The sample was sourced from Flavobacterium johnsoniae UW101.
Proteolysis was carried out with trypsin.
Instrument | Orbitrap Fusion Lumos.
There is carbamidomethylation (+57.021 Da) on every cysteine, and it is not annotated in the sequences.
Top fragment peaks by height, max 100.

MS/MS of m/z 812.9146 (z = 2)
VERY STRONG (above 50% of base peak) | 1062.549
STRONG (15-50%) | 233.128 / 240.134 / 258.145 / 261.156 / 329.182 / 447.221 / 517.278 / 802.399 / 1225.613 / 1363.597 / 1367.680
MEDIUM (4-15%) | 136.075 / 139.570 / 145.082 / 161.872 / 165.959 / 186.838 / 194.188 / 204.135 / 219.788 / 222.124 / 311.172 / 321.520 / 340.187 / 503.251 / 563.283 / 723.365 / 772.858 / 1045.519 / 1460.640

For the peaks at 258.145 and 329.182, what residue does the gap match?
Observed difference: 71.037. Matching residue: alanine (A). Residue mass: 71.037.

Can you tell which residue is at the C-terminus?
The residue is lysine (K).

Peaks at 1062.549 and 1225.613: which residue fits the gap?
The observed gap, 163.064, agrees with the residue mass of tyrosine (Y), 163.063.

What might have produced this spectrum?
EKAAYPLEYIADNK
Match confidence: 99%

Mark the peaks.
y9 1062.549 | b2-H2O 240.134 | b3 329.182 | y10 1225.613 | y4 447.221 | y12 1367.680 | y2 261.156 | b2 258.145 | int PLE 340.187 | b3-H2O 311.172 | y9-NH3 1045.519 | imm. Y 136.075 | y6 723.365 | int YPLE 503.251 | b5 563.283

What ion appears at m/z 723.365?
At m/z 723.365: y6, corresponding to the last 6 residues (YIADNK), charge 1+.

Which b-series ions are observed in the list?
b2, b3 and b5.

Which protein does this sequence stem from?
Glycine dehydrogenase (decarboxylating) (gcvP, A5FMT0), residues 906 to 919.

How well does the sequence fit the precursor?
Expected m/z 812.9145; deviation +0.1 ppm.